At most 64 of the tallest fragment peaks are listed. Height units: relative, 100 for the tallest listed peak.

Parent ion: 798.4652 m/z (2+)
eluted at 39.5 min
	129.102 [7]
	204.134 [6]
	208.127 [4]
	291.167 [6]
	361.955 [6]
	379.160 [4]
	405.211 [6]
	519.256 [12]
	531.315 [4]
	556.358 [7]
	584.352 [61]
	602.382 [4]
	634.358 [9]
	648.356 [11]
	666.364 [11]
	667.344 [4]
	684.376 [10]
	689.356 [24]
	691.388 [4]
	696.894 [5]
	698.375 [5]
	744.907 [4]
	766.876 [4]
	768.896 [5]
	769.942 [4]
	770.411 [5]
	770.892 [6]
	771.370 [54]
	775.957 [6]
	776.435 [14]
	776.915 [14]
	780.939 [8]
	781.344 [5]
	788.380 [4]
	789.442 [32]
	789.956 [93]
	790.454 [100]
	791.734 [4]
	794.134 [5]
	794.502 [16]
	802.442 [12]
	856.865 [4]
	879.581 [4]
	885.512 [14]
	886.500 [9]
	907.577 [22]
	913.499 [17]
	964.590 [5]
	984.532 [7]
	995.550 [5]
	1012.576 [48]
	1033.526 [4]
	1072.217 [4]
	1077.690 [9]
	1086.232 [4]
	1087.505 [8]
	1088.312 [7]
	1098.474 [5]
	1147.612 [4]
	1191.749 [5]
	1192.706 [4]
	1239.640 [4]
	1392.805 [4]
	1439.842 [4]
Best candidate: RNVTIPIIGLNNSGK, probability 99%
Mods: none | Chemical formula: C69H122N22O21 | Theoretical neutral mass: 1594.9155 Da | Intensity explained: 57% | Precursor neutral mass: 1594.916 Da | Order not fixed by the main ion series: N2-I5, P6-I7, G14-K15
Matched peaks: 204.134 y2+ +GK, 291.167 y3+ +S, 405.211 y4+ +N, 519.256 y5+ +N, 689.356 y7+ +GL, 802.442 y8+ +I, 1012.576 y10+ +PI, 1439.842 y14+, 584.352 b5+, 794.502 b7+ +PI, 907.577 b8+ +I, 964.590 b9+ +G, 1077.690 b10+ +L, 1392.805 b13+ +NNS, 696.894 b13++, 129.102 y1-H2O+, 995.550 y10-NH3+, 556.358 a5+, 879.581 a8+, 789.956 p-NH3++, 790.454 p-NH3++ iso1

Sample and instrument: Sample conditions: run type: standard. Fragmentation was carried out by HCD. Sample: chemically synthesised peptides.